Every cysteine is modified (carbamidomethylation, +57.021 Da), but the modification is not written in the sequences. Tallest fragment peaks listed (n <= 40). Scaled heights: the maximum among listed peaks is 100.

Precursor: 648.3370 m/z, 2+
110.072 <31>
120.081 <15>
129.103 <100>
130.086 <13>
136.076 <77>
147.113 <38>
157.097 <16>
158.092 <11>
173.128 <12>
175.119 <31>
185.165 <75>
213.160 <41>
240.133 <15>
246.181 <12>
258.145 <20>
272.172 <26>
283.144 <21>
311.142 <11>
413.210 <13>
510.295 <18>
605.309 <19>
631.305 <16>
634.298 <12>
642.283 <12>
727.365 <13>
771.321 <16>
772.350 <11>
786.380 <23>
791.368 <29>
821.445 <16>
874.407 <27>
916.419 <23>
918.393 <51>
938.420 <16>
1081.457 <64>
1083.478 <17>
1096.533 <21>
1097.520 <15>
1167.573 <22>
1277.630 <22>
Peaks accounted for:
mz,ion
129.103,y1-H2O
136.076,Imm-Y
147.113,y1
786.380,b8
1167.573,y11
1096.533,y10
510.295,y4
821.445,y7
240.133,b3-NH3
130.086,y1-NH3
246.181,y2
Ranking:
* KAGMSPVDYTVK (99%)
Modified residues: none; Formula: C57H94N14O18S; Calculated mass: 1294.6591 Da; Precursor error: +0.2 ppm; Share of listed intensity explained: 34%; Backbone bonds with an ion: 6 of 11; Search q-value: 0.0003

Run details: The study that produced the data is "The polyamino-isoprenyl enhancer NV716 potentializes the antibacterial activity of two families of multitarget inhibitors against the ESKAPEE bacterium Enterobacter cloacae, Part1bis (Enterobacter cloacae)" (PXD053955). Species of origin: Enterobacter cloacae. Experimental condition: strain: ATCC 23355; material: cell lysate; extract: streptavidin enrichment of click-labelled proteins. Digestion enzyme: trypsin. Source instrument: Q Exactive Plus. The software merged each recognised isotope cluster into one peak at charge 1.